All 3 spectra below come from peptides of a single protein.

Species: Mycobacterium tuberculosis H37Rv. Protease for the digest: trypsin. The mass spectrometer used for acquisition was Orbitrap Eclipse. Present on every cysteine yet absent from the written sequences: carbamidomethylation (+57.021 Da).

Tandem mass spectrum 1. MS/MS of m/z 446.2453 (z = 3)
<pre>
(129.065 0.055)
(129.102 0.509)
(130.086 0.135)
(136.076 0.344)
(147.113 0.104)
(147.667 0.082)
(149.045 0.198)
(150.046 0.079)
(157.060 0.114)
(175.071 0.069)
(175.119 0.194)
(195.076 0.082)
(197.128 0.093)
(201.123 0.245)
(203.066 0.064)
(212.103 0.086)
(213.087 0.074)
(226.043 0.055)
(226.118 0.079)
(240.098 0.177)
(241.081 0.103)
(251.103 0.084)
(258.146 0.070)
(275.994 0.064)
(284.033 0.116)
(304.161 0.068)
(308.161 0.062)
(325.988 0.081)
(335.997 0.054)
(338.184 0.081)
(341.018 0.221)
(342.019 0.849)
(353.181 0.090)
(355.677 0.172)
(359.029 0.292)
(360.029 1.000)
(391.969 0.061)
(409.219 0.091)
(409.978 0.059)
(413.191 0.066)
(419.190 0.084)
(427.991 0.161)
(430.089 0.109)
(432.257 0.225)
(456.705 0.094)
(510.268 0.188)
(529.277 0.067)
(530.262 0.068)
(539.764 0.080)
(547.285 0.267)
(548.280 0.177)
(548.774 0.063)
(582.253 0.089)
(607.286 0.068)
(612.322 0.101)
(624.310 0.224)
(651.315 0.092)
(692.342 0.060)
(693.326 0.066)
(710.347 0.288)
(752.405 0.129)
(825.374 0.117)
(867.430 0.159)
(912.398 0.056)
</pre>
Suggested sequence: IKDIDKNTAYR
ID confidence: near certain
Ions assigned:
136.076,imm. Y
175.119,y1
338.184,y2
409.219,y3
510.268,y4
539.764,y9-NH3^2
548.280,y9^2
607.286,y5-NH3
612.322,y10^2
624.310,y5
752.405,y6
867.430,y7

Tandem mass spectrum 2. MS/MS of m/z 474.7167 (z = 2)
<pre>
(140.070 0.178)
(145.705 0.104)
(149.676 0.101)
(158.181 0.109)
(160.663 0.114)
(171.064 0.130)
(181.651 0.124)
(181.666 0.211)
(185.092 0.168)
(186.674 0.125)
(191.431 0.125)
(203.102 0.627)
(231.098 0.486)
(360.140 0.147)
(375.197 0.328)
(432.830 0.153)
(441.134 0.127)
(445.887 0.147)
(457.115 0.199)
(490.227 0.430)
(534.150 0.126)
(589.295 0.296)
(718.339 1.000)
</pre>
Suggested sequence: TEEVDAER
ID confidence: near certain
Ions assigned:
203.102,a2
231.098,b2
360.140,b3
375.197,y3
490.227,y4
589.295,y5
718.339,y6

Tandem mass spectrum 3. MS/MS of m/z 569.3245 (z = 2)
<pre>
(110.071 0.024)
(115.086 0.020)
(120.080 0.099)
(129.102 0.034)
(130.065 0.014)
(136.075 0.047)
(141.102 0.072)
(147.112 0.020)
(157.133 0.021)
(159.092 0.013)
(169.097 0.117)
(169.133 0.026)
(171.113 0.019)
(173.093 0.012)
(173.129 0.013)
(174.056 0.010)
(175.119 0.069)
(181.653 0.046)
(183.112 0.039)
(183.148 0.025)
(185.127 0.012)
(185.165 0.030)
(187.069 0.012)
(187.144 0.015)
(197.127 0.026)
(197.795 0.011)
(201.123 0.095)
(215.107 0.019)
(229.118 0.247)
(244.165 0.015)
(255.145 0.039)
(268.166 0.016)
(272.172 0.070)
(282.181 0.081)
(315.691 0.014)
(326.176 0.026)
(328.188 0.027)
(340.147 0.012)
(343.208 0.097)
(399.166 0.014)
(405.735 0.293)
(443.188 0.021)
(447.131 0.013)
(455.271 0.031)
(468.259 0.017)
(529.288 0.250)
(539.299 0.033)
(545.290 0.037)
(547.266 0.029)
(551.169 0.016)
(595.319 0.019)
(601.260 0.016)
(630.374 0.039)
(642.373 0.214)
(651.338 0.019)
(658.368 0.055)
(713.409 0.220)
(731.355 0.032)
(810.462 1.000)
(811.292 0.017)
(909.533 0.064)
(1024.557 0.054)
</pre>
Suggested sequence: LDVPALWAPR
ID confidence: near certain
Ions assigned:
141.102,int PA-CO
157.133,int AL-CO
159.092,imm. W
169.097,int PA
169.133,int VP-CO
175.119,y1
185.127,int AL
197.127,int VP
201.123,a2
229.118,b2
255.145,y2-NH3
268.166,int VPA
272.172,y2
282.181,int PAL
328.188,b3
343.208,y3
405.735,y7^2
455.271,y8^2
468.259,int PALW
529.288,y4
539.299,int PALWA
642.373,y5
713.409,y6
810.462,y7
909.533,y8
1024.557,y9

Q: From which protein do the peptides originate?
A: ESX-3 secretion system protein EccC3 (eccC3, P9WNA9).

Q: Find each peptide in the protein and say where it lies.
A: TEEVDAER (94-101), LDVPALWAPR (431-440), IKDIDKNTAYR (640-650).

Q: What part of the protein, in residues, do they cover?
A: That is 29 of 1330 residues, so 2%.